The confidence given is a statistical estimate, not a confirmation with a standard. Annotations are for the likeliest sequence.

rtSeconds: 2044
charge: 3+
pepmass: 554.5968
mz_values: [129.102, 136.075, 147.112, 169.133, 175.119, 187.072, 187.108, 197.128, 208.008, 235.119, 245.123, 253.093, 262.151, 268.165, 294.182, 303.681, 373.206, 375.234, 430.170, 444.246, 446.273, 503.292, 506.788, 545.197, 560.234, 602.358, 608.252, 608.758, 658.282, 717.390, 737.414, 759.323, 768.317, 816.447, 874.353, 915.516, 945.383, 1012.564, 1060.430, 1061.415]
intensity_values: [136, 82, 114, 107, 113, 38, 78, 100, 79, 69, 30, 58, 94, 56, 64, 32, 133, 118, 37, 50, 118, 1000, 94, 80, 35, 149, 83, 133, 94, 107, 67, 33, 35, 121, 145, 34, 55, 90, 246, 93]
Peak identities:
ion	m/z
Y immonium	136.075
y1	175.119
DA internal	187.072
y2-NH3	245.123
HD internal	253.093
y2	262.151
y3	375.234
b3	430.170
y4	446.273
y5	503.292
b4	545.197
y6	602.358
b11^2+	608.758
b5	658.282
y7	717.390
b6	759.323
b7	874.353
b8	945.383
b9	1060.430
ID: YEHDLTDADVGALSR
ID confidence: very strong
Alternative assignments: n/a
PTMs: none
Chemical formula: C70H108N20O27
Calculated monoisotopic mass: 1660.7693 Da
Mass error: -0.4 ppm
Matched intensity: 62%
Bonds covered: 12 of 14
Precursor neutral mass: 1660.769 Da

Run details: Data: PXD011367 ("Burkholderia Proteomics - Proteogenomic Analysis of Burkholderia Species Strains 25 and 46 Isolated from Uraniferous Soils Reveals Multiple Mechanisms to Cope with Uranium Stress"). Source species: Burkholderia sp. H5.7(2011). Sample details: strain: SRS-46; genome: SAMN08567954; material: cells; treatment: untreated (no uranium); dose: 0 µM uranium; time: 1 day; medium: 4 M medium with 0.04% yeast extract. The digestion used trypsin. Spectrometer: Q Exactive.